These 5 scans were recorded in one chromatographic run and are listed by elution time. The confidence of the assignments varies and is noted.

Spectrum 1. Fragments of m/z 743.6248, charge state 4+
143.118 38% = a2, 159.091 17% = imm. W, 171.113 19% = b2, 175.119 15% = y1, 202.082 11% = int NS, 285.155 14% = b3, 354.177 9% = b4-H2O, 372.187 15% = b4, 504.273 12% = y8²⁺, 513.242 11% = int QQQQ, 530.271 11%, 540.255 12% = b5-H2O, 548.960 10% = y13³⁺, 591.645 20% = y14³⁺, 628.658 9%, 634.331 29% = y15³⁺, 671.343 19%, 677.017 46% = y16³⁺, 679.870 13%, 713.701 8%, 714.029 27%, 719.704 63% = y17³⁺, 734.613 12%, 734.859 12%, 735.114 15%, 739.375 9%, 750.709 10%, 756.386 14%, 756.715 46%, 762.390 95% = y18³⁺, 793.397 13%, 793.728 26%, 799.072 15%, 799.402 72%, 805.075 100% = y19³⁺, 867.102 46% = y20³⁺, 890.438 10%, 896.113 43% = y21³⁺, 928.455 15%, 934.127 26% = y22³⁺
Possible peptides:
1. GLNSWQQQQQQQQQPRPPPRQQER as its M+1 isotope | fairly high, 95%
Calculated monoisotopic mass: 2969.4717 Da | Precursor neutral mass: 2970.470 Da (M+1 peak)

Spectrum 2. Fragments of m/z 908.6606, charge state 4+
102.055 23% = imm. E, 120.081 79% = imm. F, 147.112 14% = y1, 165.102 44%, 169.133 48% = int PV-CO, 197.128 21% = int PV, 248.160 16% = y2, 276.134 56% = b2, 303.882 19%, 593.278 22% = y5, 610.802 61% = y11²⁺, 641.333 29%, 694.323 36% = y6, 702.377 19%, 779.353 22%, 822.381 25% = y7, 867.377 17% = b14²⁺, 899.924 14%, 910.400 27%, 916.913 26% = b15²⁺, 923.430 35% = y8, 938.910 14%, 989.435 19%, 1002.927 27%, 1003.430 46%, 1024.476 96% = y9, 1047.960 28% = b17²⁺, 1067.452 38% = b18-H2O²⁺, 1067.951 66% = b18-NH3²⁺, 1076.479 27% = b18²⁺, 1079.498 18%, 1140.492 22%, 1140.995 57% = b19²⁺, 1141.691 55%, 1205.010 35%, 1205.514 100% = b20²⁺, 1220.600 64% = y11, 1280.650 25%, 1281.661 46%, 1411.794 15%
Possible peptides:
1. FQPSTVHDYRQ[+0.9840]EEDVFDGEEPVTTQTSEETK as its M+2 isotope | medium, 80%
2. FQPSTVHDYRQEEDVFDGEEPVTTQTSEETK as its M+3 isotope | very low, 10%
Precursor neutral mass: 3630.613 Da (M+2 peak)

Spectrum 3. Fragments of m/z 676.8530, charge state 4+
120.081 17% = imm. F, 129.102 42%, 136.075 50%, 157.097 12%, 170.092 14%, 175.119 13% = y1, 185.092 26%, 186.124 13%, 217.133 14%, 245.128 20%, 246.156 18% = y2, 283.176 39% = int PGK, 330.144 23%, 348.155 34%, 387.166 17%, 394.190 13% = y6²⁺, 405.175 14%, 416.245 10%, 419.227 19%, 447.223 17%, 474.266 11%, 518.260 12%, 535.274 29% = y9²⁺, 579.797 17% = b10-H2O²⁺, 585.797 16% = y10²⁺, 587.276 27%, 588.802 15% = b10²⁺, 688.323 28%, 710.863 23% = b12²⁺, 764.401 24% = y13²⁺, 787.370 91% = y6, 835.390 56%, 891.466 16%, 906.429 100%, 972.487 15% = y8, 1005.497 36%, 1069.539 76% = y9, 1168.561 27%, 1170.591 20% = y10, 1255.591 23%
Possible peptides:
1. RAFKENLETSPFITPGKPWEEAR as its M+1 isotope | fairly high, 90%
Calculated monoisotopic mass: 2702.3816 Da | Precursor neutral mass: 2703.383 Da (M+1 peak)

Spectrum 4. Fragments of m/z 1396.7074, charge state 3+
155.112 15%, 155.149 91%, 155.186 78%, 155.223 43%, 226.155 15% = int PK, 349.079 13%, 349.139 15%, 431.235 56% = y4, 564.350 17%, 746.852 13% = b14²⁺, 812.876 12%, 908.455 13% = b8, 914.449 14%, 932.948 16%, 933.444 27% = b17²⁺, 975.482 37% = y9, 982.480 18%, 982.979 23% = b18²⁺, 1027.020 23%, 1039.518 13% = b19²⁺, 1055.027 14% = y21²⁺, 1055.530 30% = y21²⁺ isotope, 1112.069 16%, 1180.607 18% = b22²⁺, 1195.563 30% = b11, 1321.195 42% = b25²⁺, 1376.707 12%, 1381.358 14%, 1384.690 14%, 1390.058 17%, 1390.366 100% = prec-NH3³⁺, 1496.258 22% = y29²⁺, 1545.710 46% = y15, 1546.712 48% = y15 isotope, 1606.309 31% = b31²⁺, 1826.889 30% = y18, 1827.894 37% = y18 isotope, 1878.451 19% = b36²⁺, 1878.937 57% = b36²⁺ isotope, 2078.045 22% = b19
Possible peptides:
1. ARVHVSEEGTEPEAMLQ[+0.9840]VLGPKPALPAGTEDTAKEDAANR as its M+2 isotope | low, 60%
2. ARVHVSEEGTEPEAMLQVLGPKPALPAGTEDTAKEDAANR as its M+3 isotope | very low, 30%
Precursor neutral mass: 4187.100 Da (M+2 peak)

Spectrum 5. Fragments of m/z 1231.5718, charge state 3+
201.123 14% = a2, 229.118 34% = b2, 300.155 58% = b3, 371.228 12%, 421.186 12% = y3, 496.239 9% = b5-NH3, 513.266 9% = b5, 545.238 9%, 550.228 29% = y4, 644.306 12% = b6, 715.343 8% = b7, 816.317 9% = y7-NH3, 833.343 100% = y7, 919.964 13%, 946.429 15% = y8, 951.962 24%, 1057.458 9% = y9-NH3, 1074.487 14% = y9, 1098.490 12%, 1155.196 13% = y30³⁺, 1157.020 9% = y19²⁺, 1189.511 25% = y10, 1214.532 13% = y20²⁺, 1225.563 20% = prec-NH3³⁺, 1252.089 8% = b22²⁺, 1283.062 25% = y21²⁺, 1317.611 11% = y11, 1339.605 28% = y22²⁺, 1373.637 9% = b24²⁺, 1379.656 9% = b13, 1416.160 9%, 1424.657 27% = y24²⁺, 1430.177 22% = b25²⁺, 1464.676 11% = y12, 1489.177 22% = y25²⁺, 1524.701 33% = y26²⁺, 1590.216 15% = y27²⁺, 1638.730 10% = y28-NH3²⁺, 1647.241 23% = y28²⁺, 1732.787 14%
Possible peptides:
1. VEAVNMAEGIIHDTETKMEEFKDQLPADEC[+57.0215]NK as its M+1 isotope | high, 99%
Calculated monoisotopic mass: 3690.6852 Da | Precursor neutral mass: 3691.694 Da (M+1 peak)

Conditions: The biological material was derived from Homo sapiens. Sample details: material: right atrium biopsy; clinical group: mitral valve regurgitation; fraction: 2. The digest was prepared with trypsin. The instrument was Q Exactive, and the fragmentation method was HCD.